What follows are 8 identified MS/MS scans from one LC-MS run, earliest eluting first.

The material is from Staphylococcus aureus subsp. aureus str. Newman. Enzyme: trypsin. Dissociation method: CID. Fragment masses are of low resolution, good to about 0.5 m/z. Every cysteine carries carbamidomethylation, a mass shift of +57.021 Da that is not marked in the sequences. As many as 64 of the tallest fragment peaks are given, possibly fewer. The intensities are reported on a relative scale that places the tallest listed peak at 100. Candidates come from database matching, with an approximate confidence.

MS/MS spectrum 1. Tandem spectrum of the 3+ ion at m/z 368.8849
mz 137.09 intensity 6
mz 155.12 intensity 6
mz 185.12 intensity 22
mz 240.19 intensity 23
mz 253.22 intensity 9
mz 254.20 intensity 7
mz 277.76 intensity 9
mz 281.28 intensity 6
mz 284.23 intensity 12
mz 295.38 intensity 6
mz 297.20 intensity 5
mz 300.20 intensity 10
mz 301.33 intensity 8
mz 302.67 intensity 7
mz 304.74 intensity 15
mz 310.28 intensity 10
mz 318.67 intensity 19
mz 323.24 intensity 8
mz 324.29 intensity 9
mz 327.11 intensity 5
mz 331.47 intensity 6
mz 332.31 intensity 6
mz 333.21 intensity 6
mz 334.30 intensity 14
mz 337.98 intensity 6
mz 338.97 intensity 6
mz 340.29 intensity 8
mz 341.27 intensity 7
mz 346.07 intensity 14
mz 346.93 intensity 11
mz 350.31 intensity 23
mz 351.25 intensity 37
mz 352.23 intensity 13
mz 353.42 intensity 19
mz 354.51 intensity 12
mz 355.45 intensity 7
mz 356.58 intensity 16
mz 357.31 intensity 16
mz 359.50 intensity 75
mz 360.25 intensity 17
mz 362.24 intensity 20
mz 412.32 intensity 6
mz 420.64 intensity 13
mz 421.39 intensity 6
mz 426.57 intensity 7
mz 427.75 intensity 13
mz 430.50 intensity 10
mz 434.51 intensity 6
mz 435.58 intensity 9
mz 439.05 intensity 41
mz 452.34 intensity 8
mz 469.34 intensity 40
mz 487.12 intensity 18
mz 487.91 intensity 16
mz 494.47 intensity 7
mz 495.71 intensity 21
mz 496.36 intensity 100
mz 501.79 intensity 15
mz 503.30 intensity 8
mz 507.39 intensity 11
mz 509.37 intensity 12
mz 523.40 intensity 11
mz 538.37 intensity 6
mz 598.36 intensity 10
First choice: LNR[+10.0083]IEGQVR[+10.0083] [very strong, 99%]
Assigned peaks:
496.36 → y8 2+
439.05 → y7 2+
469.34 → y4
185.12 → y1
318.67 → b5 2+
356.58 → y6 2+
284.23 → y2
507.39 → b4
598.36 → y5
412.32 → y3

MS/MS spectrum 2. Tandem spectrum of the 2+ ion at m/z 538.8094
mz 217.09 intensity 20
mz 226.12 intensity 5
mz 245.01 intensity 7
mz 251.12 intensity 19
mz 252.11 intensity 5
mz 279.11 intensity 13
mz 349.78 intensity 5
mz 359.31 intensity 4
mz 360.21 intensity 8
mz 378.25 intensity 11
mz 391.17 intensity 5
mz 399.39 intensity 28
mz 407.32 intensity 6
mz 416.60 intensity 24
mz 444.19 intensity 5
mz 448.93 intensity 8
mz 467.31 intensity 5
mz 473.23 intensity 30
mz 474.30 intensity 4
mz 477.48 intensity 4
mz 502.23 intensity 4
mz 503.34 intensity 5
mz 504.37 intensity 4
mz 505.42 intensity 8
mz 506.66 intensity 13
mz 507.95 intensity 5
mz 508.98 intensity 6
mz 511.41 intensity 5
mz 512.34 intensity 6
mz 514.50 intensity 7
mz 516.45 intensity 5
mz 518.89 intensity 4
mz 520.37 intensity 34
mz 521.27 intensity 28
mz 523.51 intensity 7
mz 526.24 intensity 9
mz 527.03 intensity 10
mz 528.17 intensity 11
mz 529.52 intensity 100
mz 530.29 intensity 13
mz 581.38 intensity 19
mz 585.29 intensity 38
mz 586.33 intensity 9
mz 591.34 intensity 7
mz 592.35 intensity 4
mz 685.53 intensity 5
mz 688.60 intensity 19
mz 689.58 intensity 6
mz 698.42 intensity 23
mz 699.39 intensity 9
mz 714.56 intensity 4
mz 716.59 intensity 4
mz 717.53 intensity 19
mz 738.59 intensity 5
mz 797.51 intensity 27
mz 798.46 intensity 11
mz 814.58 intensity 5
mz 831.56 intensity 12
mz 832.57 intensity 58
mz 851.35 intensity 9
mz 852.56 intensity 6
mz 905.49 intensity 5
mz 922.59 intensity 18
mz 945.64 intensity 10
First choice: MLDK[+8.0142]NQLAK[+8.0142] [very strong, 99%]
Assigned peaks:
529.52 → parent-H2O 2+
832.57 → y7
217.09 → a2
581.38 → y5
717.53 → y6
922.59 → b8
945.64 → y8
360.21 → b3
905.49 → b8-NH3
814.58 → y7-H2O
226.12 → y2
467.31 → y4
359.31 → y6 2+

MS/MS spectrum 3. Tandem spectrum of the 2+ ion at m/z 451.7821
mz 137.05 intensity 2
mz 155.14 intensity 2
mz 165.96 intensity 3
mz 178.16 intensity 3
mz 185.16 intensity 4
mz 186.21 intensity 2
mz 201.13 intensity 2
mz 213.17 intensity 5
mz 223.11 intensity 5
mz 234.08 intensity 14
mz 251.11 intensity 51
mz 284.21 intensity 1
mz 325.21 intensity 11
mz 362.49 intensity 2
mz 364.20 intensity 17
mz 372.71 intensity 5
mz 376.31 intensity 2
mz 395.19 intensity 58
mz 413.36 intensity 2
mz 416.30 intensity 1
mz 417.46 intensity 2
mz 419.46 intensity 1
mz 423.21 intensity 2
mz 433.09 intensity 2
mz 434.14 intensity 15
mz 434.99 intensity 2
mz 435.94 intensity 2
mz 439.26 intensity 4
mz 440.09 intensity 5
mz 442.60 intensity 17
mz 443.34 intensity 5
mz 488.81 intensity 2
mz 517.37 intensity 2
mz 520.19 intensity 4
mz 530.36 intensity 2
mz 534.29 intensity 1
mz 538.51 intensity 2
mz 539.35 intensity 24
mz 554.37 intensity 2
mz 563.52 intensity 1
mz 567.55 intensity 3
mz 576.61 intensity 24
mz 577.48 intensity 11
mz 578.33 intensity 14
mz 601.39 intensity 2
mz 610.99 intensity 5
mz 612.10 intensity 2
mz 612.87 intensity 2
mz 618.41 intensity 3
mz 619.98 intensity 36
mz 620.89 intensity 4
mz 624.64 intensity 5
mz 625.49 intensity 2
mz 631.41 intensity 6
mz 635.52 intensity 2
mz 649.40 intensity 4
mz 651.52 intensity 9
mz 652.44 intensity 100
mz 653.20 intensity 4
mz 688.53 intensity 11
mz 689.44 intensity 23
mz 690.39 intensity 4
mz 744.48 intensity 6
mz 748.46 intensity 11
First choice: LHIVDAVK[+8.0142] [very strong, 99%]
Assigned peaks:
652.44 → y6
395.19 → y7 2+
251.11 → b2
539.35 → y5
364.20 → b3
442.60 → parent-H2O 2+
578.33 → b5
234.08 → b2-NH3
748.46 → b7
325.21 → y3
631.41 → b6-H2O
223.11 → a2
649.40 → b6
137.05 → y1-H2O

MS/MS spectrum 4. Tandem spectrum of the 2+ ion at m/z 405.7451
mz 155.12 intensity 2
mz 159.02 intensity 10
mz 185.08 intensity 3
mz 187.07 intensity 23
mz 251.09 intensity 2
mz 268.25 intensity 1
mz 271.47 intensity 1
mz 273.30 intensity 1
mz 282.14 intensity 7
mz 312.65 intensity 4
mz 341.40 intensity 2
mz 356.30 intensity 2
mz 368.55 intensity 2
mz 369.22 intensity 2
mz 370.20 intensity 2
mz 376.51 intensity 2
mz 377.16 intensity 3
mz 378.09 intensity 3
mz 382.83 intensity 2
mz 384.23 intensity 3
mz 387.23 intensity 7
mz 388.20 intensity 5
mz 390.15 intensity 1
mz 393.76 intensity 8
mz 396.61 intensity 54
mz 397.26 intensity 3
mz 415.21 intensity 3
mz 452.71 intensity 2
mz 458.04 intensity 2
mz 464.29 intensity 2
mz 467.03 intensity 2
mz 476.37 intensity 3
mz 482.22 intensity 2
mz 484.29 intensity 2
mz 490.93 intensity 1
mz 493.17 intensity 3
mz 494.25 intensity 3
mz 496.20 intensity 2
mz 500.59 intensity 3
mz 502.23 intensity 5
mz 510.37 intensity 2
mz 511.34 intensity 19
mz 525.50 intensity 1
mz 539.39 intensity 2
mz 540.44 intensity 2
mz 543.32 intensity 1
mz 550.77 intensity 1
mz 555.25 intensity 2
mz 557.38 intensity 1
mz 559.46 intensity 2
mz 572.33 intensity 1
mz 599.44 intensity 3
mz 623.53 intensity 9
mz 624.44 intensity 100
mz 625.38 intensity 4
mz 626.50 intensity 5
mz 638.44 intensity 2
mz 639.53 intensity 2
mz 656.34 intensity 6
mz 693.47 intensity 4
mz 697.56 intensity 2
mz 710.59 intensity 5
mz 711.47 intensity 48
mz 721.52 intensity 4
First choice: VSLDQIK[+8.0142] [very strong, 99%]
Assigned peaks:
624.44 → y5
396.61 → parent-H2O 2+
711.47 → y6
187.07 → b2
511.34 → y4
159.02 → a2
282.14 → b3-H2O
387.23 → a4
656.34 → b6
693.47 → y6-H2O
625.38 → y5 13C
415.21 → b4
356.30 → y6 2+

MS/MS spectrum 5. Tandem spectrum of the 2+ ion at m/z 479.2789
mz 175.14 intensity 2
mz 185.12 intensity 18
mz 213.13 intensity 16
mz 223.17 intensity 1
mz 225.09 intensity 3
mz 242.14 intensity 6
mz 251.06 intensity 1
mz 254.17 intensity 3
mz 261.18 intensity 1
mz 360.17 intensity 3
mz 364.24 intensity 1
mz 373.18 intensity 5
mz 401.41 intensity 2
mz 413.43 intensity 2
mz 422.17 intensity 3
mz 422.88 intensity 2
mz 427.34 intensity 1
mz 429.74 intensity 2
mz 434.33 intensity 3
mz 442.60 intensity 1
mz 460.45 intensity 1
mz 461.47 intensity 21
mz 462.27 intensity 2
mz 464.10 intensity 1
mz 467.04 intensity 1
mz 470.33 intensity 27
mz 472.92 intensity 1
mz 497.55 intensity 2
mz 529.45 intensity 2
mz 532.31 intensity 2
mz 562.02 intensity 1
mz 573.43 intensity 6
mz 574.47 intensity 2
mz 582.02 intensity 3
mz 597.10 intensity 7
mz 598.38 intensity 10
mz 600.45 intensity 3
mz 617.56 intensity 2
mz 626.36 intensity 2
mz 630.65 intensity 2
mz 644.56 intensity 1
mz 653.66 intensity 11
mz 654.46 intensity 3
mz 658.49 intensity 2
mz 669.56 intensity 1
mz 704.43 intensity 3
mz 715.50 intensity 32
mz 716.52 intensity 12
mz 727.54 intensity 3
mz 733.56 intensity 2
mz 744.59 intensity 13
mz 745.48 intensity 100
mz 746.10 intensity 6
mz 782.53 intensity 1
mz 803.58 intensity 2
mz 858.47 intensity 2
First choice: VIFTQDVK[+8.0142] [very strong, 99%]
Assigned peaks:
745.48 → y6
470.33 → parent-H2O 2+
461.47 → b4
185.12 → a2
213.13 → b2
598.38 → y5
373.18 → y6 2+
727.54 → y6-H2O
254.17 → y2
360.17 → b3
704.43 → b6
858.47 → y7

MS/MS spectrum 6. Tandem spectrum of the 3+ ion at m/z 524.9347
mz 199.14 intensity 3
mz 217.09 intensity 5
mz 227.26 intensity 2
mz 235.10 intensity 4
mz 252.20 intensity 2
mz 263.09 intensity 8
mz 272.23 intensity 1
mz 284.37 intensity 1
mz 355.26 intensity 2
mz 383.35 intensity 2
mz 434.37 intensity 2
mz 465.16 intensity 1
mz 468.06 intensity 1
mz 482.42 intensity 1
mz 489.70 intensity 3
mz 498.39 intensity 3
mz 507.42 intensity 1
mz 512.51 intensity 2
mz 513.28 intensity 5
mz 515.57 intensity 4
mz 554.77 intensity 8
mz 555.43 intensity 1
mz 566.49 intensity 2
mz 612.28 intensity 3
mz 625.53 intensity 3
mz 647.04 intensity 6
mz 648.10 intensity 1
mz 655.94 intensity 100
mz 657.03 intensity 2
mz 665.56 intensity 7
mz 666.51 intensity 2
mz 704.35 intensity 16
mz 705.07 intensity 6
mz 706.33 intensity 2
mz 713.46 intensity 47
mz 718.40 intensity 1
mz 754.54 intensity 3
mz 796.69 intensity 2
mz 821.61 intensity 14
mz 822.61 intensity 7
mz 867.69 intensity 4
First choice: FDSDIQLEYNGK[+8.0142]K[+8.0142] [very strong, 99%]
Assigned peaks:
655.94 → y11 2+
713.46 → y12 2+
704.35 → y12-H2O 2+
263.09 → b2
867.69 → y7
754.54 → y6
625.53 → y5
498.39 → y8 2+
706.33 → b6

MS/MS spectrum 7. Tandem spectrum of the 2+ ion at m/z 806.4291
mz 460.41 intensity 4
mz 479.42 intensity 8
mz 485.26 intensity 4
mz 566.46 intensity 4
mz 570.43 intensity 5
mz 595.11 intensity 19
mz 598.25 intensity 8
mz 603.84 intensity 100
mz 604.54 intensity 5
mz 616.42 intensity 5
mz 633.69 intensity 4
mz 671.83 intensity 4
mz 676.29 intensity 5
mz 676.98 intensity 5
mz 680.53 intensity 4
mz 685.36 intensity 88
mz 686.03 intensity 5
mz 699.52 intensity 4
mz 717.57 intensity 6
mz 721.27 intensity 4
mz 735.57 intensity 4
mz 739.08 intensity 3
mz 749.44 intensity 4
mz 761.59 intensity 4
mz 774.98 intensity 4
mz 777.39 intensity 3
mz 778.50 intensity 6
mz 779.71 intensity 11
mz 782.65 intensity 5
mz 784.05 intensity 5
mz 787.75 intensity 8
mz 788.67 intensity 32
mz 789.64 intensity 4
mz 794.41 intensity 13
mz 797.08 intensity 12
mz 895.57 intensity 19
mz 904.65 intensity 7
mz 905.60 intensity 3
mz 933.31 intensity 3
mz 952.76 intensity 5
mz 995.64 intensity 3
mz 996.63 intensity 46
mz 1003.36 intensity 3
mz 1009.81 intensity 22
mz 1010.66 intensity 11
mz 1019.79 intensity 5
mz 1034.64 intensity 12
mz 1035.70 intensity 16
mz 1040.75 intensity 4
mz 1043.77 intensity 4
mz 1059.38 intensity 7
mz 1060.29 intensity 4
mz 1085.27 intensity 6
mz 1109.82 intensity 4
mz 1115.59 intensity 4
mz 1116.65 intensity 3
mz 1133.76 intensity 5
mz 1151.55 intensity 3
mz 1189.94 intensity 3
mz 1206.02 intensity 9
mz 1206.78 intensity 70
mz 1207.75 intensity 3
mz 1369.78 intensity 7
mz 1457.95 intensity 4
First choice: EIYPITTNNSPNLK[+8.0142] [very strong, 99%]
Assigned peaks:
603.84 → y11 2+
685.36 → y12 2+
1206.78 → y11
996.63 → y9
895.57 → y8
595.11 → y11-H2O 2+
794.41 → y7
479.42 → y4
1369.78 → y12
717.57 → b6
1133.76 → b10
616.42 → b5
699.52 → b6-H2O
1457.95 → b13
566.46 → y5
680.53 → y6
1109.82 → y10
1115.59 → b10-H2O
485.26 → b4-H2O
1207.75 → y11 13C

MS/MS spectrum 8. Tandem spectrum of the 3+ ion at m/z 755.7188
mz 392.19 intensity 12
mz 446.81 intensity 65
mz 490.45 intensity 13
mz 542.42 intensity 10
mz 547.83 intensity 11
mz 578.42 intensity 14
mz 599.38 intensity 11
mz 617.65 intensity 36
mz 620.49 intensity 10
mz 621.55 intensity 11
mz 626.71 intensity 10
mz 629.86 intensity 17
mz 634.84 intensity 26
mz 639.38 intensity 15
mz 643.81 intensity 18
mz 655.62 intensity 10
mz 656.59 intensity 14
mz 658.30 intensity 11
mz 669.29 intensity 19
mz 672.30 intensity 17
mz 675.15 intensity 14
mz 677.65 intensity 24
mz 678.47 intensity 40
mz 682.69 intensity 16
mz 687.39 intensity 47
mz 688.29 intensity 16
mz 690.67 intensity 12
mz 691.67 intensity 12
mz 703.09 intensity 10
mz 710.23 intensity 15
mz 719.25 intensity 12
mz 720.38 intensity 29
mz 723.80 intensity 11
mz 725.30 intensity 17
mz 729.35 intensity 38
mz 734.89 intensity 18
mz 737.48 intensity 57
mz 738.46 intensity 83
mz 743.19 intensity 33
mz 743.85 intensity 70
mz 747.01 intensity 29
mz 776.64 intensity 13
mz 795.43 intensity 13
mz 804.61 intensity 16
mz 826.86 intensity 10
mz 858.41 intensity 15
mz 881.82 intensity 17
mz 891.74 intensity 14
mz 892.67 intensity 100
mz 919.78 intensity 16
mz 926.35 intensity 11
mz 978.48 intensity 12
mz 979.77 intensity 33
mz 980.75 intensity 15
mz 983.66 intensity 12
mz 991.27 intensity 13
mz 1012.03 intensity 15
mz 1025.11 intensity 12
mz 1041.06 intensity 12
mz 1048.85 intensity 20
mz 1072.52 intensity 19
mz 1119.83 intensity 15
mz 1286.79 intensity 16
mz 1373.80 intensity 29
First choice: VFNR[+10.0083]EEGDDTLSPGVNQLVR[+10.0083] [strong, 90%]
Assigned peaks:
892.67 → y8
738.46 → y6
446.81 → y8 2+
687.39 → b12 2+
678.47 → b12-H2O 2+
979.77 → y9
1373.80 → b12
1072.52 → b9
643.81 → b11 2+
1286.79 → b11
980.75 → y9 13C
639.38 → y5 or b5-NH3
656.59 → b5
578.42 → b10-H2O 2+
490.45 → y9 2+
795.43 → y7
1041.06 → b19 2+
621.55 → y5-H2O